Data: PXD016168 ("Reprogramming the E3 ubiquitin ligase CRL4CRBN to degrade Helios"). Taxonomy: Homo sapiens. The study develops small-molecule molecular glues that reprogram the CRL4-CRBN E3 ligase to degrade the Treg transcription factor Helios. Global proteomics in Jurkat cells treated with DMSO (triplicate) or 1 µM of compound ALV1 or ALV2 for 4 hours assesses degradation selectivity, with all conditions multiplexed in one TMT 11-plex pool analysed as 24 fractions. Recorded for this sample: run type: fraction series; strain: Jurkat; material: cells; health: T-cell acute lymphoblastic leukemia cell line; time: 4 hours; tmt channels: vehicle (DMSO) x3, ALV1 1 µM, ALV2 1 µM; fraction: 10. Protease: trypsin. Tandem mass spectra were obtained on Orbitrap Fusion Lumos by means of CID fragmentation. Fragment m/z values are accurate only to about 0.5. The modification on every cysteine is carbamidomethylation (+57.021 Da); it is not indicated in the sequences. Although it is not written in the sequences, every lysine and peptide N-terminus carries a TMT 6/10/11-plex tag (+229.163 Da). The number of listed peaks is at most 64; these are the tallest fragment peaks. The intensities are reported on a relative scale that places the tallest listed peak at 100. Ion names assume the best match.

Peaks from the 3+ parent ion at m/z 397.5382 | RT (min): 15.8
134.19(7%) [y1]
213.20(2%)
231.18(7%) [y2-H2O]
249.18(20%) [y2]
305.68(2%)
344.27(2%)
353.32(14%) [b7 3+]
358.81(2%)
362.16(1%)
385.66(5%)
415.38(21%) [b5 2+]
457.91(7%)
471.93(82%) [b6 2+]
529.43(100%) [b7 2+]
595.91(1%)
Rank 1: HPHDIIDD
Assignment confidence: 99%
PTMs: only the fixed ones; Chemical formula: C49[13C]4H80N13[15N]O17; Intensity explained: 92%; Backbone bonds with an ion: 3 of 7; Protein: Large ribosomal subunit protein uL11 (RPL12, P30050); Residues: 147-154; Protein's organism: Homo sapiens; Precursor neutral mass: 1189.593 Da; Termini: one end was not made by the enzyme